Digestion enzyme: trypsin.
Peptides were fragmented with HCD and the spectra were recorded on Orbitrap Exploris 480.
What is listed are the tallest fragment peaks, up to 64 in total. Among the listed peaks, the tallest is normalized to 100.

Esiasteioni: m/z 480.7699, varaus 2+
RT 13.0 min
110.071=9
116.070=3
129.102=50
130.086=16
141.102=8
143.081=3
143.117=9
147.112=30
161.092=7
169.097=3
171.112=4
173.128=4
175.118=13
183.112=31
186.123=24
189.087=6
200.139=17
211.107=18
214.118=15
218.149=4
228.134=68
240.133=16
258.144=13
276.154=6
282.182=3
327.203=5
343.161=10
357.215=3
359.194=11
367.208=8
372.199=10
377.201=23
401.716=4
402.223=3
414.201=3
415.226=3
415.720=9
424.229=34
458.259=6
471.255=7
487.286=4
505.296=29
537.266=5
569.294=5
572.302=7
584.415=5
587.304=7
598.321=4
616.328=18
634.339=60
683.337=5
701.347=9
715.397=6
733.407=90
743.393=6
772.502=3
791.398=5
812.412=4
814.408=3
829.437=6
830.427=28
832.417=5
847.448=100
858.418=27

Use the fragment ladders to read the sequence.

In neutral form, the 2+ precursor at m/z 480.7699 has a mass of 959.525 Da.

Reading the y ions from the C-terminus, with water plus a proton (19.018) as the start:
y1 147.112: +128.094 = K
y2 276.154: +129.042 = E
y3 377.201: +101.047 = T
y4 505.296: +128.095 = K
y5 634.339: +129.043 = E
y6 733.407: +99.068 = V
y7 847.448: +114.041 = N
Step from the final y ion to the whole peptide (MH+): 113.08 = L/I

b ions in order from the N-terminus, measured from a proton (1.007):
b2 228.134: +227.127 = possibly A + R, or L/I + N, or Q + V
b3 327.203: +99.069 = V

The match is INVEKTEK (calculated mass 959.529 Da). The steps do not tell L from I, so the letters chosen there are not shown by the ladders.

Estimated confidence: firm, 99%
Annotated peaks: 847.448 y7; 733.407 y6; 228.134 b2; 634.339 y5; 129.102 y1-H2O; 424.229 y7^2; 147.112 y1; 505.296 y4; 830.427 y7-NH3; 186.123 int. NV-CO; 377.201 y3; 211.107 b2-NH3; 616.328 y5-H2O; 200.139 a2; 130.086 y1-NH3; 214.118 int. NV; 258.144 y2-H2O; 359.194 y3-H2O; 343.161 int. NVE; 415.720 y7-NH3^2; 367.208 y6^2; 471.255 int. NVEK; 715.397 y6-H2O; 276.154 y2; 829.437 y7-H2O; 458.259 int. VEKT; 327.203 b3; 487.286 y4-H2O; 415.226 y7-H2O^2; 357.215 int. VEK